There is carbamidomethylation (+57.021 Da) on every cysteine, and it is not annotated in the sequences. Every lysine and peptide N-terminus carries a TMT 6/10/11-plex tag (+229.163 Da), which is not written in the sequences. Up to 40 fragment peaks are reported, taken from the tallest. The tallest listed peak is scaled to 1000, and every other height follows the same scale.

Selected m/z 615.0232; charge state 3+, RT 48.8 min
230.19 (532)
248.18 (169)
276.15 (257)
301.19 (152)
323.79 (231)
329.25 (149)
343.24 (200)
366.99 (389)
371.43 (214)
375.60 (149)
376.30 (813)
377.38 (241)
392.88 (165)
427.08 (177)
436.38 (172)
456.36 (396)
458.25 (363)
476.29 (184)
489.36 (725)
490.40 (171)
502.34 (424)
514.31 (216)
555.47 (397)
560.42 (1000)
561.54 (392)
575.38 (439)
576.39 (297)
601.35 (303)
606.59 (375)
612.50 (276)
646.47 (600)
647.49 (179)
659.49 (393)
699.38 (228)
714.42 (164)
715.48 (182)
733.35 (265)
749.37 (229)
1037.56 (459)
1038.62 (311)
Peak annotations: y3 = 560.42; y1 = 376.30; y2 = 489.36; b4 = 646.47; b8 = 1037.56; b3 = 575.38; y4 = 659.49; y3 isotope = 561.54; b8 isotope = 1038.62; b5 = 733.35; y1 isotope = 377.38; b4 2+ = 323.79; b2 = 476.29; b5-H2O = 715.48; b4 isotope = 647.49; y2 isotope = 490.40; a1 = 301.19; b1 = 329.25
Candidate peptides: {"VFVASCSGFVAIK": 0.99}
Calculated mass: 1842.0479 Da
Matched intensity: 53%
Backbone bonds with an ion: 10 of 12
Species: Mus musculus
Precursor neutral mass: 1842.048 Da
Stretches of unproven order: C6-G8

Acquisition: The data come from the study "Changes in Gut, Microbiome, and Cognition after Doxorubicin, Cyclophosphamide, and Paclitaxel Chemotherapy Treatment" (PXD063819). The sample was sourced from Mus musculus. Proteolysis was carried out with trypsin. The measurements were made on Orbitrap Eclipse. Fragment m/z values are accurate only to about 0.5.